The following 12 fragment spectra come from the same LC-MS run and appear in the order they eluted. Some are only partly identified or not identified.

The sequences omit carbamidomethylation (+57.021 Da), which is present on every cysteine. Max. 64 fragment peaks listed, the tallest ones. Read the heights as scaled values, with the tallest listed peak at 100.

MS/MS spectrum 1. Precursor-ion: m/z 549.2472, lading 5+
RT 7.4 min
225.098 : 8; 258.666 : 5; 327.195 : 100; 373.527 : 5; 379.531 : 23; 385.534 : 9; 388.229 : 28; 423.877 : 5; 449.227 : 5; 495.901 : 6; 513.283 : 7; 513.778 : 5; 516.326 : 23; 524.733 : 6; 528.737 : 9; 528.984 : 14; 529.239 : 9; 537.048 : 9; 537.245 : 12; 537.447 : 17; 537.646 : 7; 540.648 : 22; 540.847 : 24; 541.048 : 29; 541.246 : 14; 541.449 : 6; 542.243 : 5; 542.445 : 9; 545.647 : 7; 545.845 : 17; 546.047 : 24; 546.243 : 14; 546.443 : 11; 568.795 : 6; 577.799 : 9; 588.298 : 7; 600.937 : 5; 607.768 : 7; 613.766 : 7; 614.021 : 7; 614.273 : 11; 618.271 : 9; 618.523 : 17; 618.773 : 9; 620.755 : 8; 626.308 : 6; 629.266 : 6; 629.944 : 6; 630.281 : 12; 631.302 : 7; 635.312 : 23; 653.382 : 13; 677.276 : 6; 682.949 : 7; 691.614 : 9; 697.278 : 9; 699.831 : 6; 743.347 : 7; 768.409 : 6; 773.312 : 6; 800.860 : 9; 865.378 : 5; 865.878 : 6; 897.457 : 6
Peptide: [Carbamyl]-TKKDDSHSAEDSEDEKEDHKNVR (very likely)
Precursor neutral mass: 2741.200 Da
Fragment assignments: y3 = 388.229 | y4 = 516.326 | y4²⁺ = 258.666 | y5 = 653.382 | y5²⁺ = 327.195 | y6 = 768.409 | y7 = 897.457 | y7²⁺ = 449.227 | y9²⁺ = 577.799 | y9³⁺ = 385.534 | y10²⁺ = 635.312 | y10³⁺ = 423.877 | y11²⁺ = 699.831 | y12²⁺ = 743.347 | y12³⁺ = 495.901 | y13²⁺ = 800.860 | y14²⁺ = 865.378 | y15³⁺ = 600.937 | y16³⁺ = 629.944 | b5 = 631.302 | b11²⁺ = 629.266 | b18³⁺ = 697.278 | y9-H2O²⁺ = 568.795 | y10-H2O²⁺ = 626.308 | b5-NH3 = 614.273 | b11-NH3²⁺ = 620.755 | precursor-H2O⁵⁺ = 545.647 | precursor-NH3⁵⁺ = 545.845 | internal-SH = 225.098 | precursor-NH3⁵⁺ 13C = 546.047 | precursor-NH3⁵⁺ 13C2 = 546.243 | precursor-NH3⁵⁺ 13C3 = 546.443 | y16³⁺ 13C = 630.281 | y14²⁺ 13C = 865.878

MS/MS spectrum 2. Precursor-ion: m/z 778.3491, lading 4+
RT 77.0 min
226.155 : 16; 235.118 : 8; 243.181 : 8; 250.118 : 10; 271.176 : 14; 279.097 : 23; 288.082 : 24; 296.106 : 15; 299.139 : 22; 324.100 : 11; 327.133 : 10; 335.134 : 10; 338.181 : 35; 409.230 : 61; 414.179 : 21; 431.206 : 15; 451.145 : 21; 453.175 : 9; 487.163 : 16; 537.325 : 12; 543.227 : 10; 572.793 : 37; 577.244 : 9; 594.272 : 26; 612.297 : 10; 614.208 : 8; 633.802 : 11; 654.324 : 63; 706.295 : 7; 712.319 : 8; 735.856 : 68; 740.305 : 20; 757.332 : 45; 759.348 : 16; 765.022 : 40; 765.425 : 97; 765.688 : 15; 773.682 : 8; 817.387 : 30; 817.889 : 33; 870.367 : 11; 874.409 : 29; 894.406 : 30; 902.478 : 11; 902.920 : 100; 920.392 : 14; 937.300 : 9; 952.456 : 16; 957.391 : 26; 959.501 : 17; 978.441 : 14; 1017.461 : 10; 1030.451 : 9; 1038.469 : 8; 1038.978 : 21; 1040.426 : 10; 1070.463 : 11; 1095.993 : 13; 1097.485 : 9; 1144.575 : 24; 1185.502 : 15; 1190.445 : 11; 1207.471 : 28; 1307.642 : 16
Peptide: [Carbamyl]-KVCYYYDGDVGNYYYGQGHPMKPHR (near certain)
Precursor neutral mass: 3109.367 Da
Fragment assignments: y3 = 409.230 | y4 = 537.325 | y6 = 765.425 | y7 = 902.478 | y8 = 959.501 | y10 = 1144.575 | y10²⁺ = 572.793 | y11 = 1307.642 | y11²⁺ = 654.324 | y12²⁺ = 735.856 | y13²⁺ = 817.387 | y14²⁺ = 874.409 | y15²⁺ = 902.920 | y16²⁺ = 952.456 | y18²⁺ = 1038.469 | y19²⁺ = 1095.993 | b2 = 271.176 | b3 = 431.206 | b4 = 594.272 | b5 = 757.332 | b6 = 920.392 | b9 = 1207.471 | y15-NH3²⁺ = 894.406 | b3-NH3 = 414.179 | b4-NH3 = 577.244 | b5-NH3 = 740.305 | b9-NH3 = 1190.445 | a2 = 243.181 | internal-KP = 226.155 | internal-HP = 235.118 | internal-YD = 279.097 | internal-DGD = 288.082 | internal-CY-CO = 296.106 | internal-YY-CO = 299.139 | internal-CY = 324.100 | internal-YY = 327.133 | internal-GNY = 335.134 | internal-YDGD = 451.145 | internal-CYY = 487.163 | y13²⁺ 13C = 817.889

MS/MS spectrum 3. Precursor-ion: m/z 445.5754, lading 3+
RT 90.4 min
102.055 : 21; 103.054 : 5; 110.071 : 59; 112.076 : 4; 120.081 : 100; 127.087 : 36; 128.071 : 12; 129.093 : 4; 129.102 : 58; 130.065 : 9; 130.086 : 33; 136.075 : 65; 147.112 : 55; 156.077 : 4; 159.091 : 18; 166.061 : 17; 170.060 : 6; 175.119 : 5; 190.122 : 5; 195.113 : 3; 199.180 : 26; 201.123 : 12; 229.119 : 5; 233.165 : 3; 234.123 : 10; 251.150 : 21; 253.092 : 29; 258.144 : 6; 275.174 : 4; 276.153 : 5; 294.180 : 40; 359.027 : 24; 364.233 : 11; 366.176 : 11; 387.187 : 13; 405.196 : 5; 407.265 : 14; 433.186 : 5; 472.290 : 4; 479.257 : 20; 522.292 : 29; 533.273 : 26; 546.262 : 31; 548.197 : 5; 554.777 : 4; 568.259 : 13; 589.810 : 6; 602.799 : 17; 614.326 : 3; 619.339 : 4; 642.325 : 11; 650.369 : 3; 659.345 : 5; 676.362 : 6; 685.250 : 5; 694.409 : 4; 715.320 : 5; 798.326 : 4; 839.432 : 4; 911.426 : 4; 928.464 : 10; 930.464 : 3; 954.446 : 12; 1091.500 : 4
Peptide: [Carbamyl]-IIHDYKDIFK (likely); else IIHDYK[Carbamyl]DIFK (long shot)
Too few site-determining ions to place the modification firmly.
Precursor neutral mass: 1333.704 Da
Fragment assignments (first sequence): y1 = 147.112 | y2 = 294.180 | y3 = 407.265 | y4 = 522.292 | y8²⁺ = 533.273 | y9²⁺ = 589.810 | b7 = 928.464 | y1-NH3 = 130.086 | b7-NH3 = 911.426 | a1 = 129.102 | internal-DI-CO = 201.123 | internal-DI = 229.119 | internal-IH = 251.150 | internal-HD = 253.092 | internal-IHD = 366.176 | immonium H = 110.071 | immonium F = 120.081 | immonium Y = 136.075

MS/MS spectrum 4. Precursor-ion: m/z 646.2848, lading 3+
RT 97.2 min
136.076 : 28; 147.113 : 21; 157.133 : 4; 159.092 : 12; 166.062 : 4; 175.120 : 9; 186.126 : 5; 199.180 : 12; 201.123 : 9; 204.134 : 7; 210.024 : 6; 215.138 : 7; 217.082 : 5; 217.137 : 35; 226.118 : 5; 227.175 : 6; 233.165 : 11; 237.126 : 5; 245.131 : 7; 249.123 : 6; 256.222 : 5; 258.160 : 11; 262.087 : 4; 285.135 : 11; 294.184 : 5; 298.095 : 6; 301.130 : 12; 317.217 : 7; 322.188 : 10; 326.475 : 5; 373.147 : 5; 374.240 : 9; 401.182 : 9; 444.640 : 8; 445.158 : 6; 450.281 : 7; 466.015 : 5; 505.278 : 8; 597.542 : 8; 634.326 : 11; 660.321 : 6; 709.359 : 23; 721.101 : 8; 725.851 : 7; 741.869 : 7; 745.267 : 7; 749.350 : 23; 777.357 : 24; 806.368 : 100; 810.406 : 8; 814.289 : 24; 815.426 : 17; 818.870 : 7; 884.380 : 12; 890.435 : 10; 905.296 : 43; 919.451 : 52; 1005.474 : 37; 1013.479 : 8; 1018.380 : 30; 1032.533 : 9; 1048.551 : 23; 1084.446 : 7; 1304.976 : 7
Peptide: FHCQN[Deamidated]GCILGDEMGLGK (very likely); else FHCQ[Deamidated]NGCILGDEMGLGK (long shot)
Too few site-determining ions to place the modification firmly.
Precursor neutral mass: 1935.833 Da
Fragment assignments (first sequence): y1 = 147.113 | y2 = 204.134 | y3 = 317.217 | y4 = 374.240 | y5 = 505.278 | y6 = 634.326 | y7 = 749.350 | y8 = 806.368 | y9 = 919.451 | y10 = 1032.533 | b2 = 285.135 | b3 = 445.158 | b6 = 745.267 | b6²⁺ = 373.147 | b7 = 905.296 | b8 = 1018.380 | b7-NH3²⁺ = 444.640 | internal-IL-CO = 199.180 | internal-IL = 227.175 | internal-HC = 298.095

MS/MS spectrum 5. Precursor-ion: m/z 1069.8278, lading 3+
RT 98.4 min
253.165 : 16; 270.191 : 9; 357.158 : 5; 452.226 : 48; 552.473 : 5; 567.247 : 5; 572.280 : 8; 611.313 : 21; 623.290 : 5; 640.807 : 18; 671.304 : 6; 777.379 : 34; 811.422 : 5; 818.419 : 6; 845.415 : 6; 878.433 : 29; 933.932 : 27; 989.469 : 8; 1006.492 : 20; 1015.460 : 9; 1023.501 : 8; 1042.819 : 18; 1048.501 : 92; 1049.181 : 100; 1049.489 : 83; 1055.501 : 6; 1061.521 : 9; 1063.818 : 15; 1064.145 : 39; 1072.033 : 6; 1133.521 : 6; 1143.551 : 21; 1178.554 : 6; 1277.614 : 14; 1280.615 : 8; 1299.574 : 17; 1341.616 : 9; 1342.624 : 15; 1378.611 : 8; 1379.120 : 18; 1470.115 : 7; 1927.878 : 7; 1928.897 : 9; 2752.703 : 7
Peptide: LRPEDSFM[Oxidation]SVYPMQTEHHQTPLDYNR (very likely)
Precursor neutral mass: 3206.462 Da
Fragment assignments: y3 = 452.226 | y4 = 567.247 | y6 = 777.379 | y7 = 878.433 | y8 = 1006.492 | y9 = 1143.551 | y9²⁺ = 572.280 | y10 = 1280.615 | y10²⁺ = 640.807 | y15²⁺ = 933.932 | y16²⁺ = 1015.460 | b2 = 270.191 | b5 = 611.313 | b7 = 845.415 | b10 = 1178.554 | b11 = 1341.616 | b11²⁺ = 671.304 | b16 = 1927.878 | b23²⁺ = 1378.611 | y8-NH3 = 989.469 | b2-NH3 = 253.165 | b11-CH4SO = 1277.614 | precursor-H2O³⁺ = 1063.818 | precursor-NH3³⁺ = 1064.145 | internal-PMQ = 357.158 | b23²⁺ 13C = 1379.120 | b16 13C = 1928.897

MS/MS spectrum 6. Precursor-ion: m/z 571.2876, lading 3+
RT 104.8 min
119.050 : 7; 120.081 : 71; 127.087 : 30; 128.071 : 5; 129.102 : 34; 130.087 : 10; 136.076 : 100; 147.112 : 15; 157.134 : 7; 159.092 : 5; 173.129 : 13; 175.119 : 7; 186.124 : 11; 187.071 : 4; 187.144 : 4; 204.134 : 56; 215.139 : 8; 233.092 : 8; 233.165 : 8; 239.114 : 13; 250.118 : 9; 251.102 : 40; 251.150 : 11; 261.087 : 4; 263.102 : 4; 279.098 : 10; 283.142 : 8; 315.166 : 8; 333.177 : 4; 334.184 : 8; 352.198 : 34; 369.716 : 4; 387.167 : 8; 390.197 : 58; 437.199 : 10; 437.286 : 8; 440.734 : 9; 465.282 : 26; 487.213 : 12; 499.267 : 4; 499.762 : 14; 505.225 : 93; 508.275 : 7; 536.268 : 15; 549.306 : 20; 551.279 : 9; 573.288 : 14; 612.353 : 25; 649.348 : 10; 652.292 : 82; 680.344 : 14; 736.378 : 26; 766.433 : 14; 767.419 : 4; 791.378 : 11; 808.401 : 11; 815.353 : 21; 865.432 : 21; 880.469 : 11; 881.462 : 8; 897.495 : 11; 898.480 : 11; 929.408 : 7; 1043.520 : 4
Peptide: LTHLFK[Carbamyl]NYFDGEGK (near certain)
Precursor neutral mass: 1710.841 Da
Fragment assignments: y1 = 147.112 | y2 = 204.134 | y3 = 333.177 | y4 = 390.197 | y5 = 505.225 | y6 = 652.292 | y7 = 815.353 | y8 = 929.408 | b2 = 215.139 | b3 = 352.198 | b4 = 465.282 | b5 = 612.353 | b7 = 897.495 | y1-H2O = 129.102 | y1-NH3 = 130.087 | y2-H2O = 186.124 | y3-H2O = 315.166 | y5-H2O = 487.213 | y13-NH3²⁺ = 791.378 | b3-H2O = 334.184 | b6-NH3 = 766.433 | b7-NH3 = 880.469 | b7-NH3²⁺ = 440.734 | b8-NH3 = 1043.520 | a2 = 187.144 | a4 = 437.286 | internal-GE = 187.071 | internal-TH = 239.114 | internal-HL = 251.150 | internal-FD = 263.102 | internal-THLF = 499.267 | immonium F = 120.081 | immonium Y = 136.076

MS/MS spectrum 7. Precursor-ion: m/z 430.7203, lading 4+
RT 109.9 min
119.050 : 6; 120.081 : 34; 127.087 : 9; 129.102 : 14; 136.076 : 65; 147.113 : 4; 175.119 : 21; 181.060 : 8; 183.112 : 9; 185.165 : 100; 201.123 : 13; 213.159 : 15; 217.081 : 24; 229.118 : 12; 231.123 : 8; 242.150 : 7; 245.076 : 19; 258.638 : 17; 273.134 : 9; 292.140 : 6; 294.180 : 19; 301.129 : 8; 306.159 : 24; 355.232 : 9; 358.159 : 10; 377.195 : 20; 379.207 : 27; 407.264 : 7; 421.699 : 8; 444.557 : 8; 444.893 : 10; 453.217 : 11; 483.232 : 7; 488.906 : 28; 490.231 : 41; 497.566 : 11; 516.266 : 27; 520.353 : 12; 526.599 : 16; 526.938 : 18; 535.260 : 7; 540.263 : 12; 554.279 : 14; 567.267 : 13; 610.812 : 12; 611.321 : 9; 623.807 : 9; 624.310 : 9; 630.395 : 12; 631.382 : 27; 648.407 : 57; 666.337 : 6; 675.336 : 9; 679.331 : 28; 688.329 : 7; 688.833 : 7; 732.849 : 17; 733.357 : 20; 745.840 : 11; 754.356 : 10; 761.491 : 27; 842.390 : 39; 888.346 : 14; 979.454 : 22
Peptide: [Carbamyl]-VLDELKHYYHGFR (near certain)
Precursor neutral mass: 1718.852 Da
Fragment assignments: y1 = 175.119 | y3 = 379.207 | y4 = 516.266 | y4²⁺ = 258.638 | y5 = 679.331 | y6 = 842.390 | y6²⁺ = 421.699 | y7 = 979.454 | y7²⁺ = 490.231 | y8²⁺ = 554.279 | y9²⁺ = 610.812 | y10²⁺ = 675.336 | y11²⁺ = 732.849 | y11³⁺ = 488.906 | y12³⁺ = 526.599 | y10-H2O²⁺ = 666.337 | internal-LDE = 358.159 | immonium F = 120.081 | immonium Y = 136.076 | y12³⁺ 13C = 526.938

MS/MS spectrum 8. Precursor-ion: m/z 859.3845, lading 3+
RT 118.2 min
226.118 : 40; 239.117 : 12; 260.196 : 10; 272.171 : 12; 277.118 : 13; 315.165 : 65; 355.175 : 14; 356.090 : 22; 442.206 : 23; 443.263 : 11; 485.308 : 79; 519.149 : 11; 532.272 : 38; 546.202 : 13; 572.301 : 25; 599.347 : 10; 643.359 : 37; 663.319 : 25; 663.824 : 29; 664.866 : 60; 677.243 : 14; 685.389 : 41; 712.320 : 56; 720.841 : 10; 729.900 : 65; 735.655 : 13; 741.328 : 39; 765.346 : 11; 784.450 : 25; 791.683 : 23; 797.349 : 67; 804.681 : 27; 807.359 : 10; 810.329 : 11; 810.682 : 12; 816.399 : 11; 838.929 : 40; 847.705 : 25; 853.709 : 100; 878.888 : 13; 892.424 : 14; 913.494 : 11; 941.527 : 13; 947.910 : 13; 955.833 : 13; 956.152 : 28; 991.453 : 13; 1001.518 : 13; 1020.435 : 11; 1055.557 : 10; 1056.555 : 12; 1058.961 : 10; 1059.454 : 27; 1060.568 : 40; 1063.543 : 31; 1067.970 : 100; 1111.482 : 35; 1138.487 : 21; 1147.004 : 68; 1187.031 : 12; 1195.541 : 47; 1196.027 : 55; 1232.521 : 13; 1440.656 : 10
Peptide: WPASPGSHSNDDFDNWSTFRPR (very likely)
Precursor neutral mass: 2575.132 Da
Fragment assignments: y2 = 272.171 | y8 = 1063.543 | y8²⁺ = 532.272 | y10²⁺ = 663.319 | y11 = 1440.656 | y11²⁺ = 720.841 | y14²⁺ = 878.888 | y18²⁺ = 1067.970 | y19²⁺ = 1111.482 | y19³⁺ = 741.328 | y20²⁺ = 1147.004 | y21²⁺ = 1195.541 | b3 = 355.175 | b4 = 442.206 | y11-NH3²⁺ = 712.320 | y18-H2O²⁺ = 1058.961 | y18-NH3²⁺ = 1059.454 | y20-NH3²⁺ = 1138.487 | y21-NH3²⁺ = 1187.031 | precursor-NH3³⁺ = 853.709 | y10²⁺ 13C = 663.824

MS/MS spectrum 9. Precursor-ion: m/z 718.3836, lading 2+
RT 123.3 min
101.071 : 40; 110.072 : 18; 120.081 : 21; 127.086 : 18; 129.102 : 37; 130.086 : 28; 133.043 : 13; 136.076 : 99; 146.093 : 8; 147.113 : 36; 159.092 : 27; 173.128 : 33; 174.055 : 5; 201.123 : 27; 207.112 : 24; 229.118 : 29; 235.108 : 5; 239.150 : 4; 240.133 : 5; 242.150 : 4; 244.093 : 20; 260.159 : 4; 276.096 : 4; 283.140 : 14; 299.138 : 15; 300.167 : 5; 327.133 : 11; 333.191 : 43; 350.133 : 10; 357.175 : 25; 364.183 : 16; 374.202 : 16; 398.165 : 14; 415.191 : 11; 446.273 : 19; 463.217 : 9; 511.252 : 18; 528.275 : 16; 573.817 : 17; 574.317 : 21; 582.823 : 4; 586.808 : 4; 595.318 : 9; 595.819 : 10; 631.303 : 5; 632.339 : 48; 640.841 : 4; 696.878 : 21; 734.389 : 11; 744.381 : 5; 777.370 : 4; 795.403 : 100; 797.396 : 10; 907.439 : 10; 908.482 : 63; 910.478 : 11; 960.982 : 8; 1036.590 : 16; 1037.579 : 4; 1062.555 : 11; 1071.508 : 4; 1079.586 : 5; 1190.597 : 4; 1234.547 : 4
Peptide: IDQK[Carbamyl]IYGELWK (likely); else [Carbamyl]-IDQKIYGELWK (long shot)
Too few site-determining ions to place the modification firmly.
Precursor neutral mass: 1434.753 Da
Fragment assignments (first sequence): y1 = 147.113 | y2 = 333.191 | y3 = 446.273 | y5 = 632.339 | y6 = 795.403 | y7 = 908.482 | y8 = 1079.586 | b2 = 229.118 | b3 = 357.175 | b4 = 528.275 | y1-H2O = 129.102 | y1-NH3 = 130.086 | y8-NH3 = 1062.555 | y9-H2O²⁺ = 595.318 | y9-NH3²⁺ = 595.819 | b4-NH3 = 511.252 | a2 = 201.123 | internal-DQ = 244.093 | internal-QK[Carbamyl] = 300.167 | internal-YGE = 350.133 | internal-DQK[Carbamyl] = 415.191 | internal-IYGE = 463.217 | immonium Q = 101.071 | immonium Y = 136.076 | immonium W = 159.092

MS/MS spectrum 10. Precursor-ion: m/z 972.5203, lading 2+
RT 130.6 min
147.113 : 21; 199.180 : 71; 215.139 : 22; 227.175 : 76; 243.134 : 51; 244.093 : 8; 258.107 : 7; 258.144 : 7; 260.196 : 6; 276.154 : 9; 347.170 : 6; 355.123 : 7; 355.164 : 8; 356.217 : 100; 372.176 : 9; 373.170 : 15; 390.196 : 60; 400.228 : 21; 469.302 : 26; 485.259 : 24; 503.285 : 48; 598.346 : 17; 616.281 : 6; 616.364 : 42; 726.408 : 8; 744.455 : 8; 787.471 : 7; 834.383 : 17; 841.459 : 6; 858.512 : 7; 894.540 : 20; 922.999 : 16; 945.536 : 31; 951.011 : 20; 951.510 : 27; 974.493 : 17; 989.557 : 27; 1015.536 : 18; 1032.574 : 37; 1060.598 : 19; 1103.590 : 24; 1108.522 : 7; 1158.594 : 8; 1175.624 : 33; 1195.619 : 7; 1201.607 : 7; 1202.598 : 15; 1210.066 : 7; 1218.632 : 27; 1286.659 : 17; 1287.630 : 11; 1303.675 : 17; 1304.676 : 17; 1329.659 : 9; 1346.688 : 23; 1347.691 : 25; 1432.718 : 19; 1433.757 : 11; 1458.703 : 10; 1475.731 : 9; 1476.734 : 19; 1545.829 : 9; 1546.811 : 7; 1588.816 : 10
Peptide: LLELEQDASSAK[Carbamyl]LLNEK (near certain)
Precursor neutral mass: 1943.026 Da
Fragment assignments: y1 = 147.113 | y2 = 276.154 | y3 = 390.196 | y4 = 503.285 | y5 = 616.364 | y6 = 787.471 | y7 = 858.512 | y8 = 945.536 | y9 = 1032.574 | y10 = 1103.590 | y11 = 1218.632 | y12 = 1346.688 | y13 = 1475.731 | y14 = 1588.816 | b2 = 227.175 | b3 = 356.217 | b4 = 469.302 | b5 = 598.346 | b6 = 726.408 | y2-H2O = 258.144 | y3-NH3 = 373.170 | y9-NH3 = 1015.536 | y11-NH3 = 1201.607 | y12-NH3 = 1329.659 | y13-NH3 = 1458.703 | a2 = 199.180 | internal-LE-CO = 215.139 | internal-LE = 243.134 | internal-QD = 244.093 | internal-EQ = 258.107 | internal-ELE = 372.176 | internal-LELE = 485.259 | y12 13C = 1347.691

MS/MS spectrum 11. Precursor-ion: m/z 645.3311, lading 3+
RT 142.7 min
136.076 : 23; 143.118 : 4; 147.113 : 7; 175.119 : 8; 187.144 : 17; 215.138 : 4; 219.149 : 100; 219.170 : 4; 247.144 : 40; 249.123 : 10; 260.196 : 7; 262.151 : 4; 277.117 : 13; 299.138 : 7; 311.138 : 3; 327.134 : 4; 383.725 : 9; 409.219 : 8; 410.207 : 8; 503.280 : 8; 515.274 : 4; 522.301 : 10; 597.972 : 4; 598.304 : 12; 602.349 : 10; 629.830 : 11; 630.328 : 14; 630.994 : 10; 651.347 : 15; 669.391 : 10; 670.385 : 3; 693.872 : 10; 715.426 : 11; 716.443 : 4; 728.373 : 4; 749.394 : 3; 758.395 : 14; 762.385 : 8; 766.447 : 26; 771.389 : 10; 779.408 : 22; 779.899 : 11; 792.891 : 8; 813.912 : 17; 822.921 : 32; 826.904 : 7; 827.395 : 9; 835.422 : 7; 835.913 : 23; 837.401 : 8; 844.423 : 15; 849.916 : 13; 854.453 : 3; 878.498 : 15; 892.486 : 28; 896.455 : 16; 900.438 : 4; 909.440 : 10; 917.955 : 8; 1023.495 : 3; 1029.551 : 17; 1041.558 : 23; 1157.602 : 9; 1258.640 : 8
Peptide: [Carbamyl]-VFEEKTQHLQELFSR (near certain)
Precursor neutral mass: 1932.971 Da
Fragment assignments: y1 = 175.119 | y2 = 262.151 | y3 = 409.219 | y4 = 522.301 | y5 = 651.347 | y6 = 779.408 | y7 = 892.486 | y8 = 1029.551 | y8²⁺ = 515.274 | y9 = 1157.602 | y10 = 1258.640 | y10²⁺ = 629.830 | y11²⁺ = 693.872 | y12²⁺ = 758.395 | y13²⁺ = 822.921 | y14²⁺ = 896.455 | y14³⁺ = 597.972 | y6-NH3 = 762.385 | y12-H2O²⁺ = 749.394 | y13-H2O²⁺ = 813.912 | y10²⁺ 13C = 630.328

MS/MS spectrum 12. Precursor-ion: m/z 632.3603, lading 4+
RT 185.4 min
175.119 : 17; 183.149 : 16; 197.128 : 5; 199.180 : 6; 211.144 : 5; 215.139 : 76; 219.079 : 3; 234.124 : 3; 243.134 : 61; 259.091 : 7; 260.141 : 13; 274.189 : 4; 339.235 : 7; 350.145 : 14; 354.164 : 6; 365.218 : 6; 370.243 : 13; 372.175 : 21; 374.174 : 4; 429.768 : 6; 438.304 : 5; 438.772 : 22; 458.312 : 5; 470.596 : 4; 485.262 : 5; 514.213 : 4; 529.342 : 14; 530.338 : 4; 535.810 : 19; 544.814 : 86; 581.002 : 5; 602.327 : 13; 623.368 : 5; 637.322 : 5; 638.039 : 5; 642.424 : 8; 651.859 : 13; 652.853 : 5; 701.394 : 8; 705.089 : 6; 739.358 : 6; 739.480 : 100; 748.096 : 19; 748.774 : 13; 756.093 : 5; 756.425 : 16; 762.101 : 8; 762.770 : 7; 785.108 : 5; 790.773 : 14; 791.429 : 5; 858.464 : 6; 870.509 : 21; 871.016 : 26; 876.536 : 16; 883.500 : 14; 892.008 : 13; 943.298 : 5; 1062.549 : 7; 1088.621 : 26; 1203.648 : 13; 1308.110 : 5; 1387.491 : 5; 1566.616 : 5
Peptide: LEELMK[Carbamyl]PLKVVDPDHPLAALVR (likely); else LEELMKPLK[Carbamyl]VVDPDHPLAALVR (long shot); else [Carbamyl]-LEELMKPLKVVDPDHPLAALVR (long shot)
Too few site-determining ions to place the modification firmly.
Precursor neutral mass: 2525.412 Da
Fragment assignments (first sequence): y1 = 175.119 | y2 = 274.189 | y4 = 458.312 | y5 = 529.342 | y6 = 642.424 | y7 = 739.480 | y7²⁺ = 370.243 | y8 = 876.536 | y8²⁺ = 438.772 | y10 = 1088.621 | y10²⁺ = 544.814 | y11 = 1203.648 | y11²⁺ = 602.327 | y12²⁺ = 651.859 | y13²⁺ = 701.394 | y16²⁺ = 870.509 | y20³⁺ = 762.101 | b2 = 243.134 | b3 = 372.175 | b4 = 485.262 | y10-H2O²⁺ = 535.810 | y14-H2O²⁺ = 756.425 | b3-H2O = 354.164 | a2 = 215.139 | internal-PL-CO = 183.149 | internal-PL = 211.144 | internal-EE = 259.091 | internal-PDH = 350.145 | internal-ELM = 374.174 | internal-PLKV = 438.304 | y16²⁺ 13C = 871.016

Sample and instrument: Species of origin: Homo sapiens. The sample: strain: LoVo. Digestion protease: trypsin. The technique used to fragment the peptides was HCD.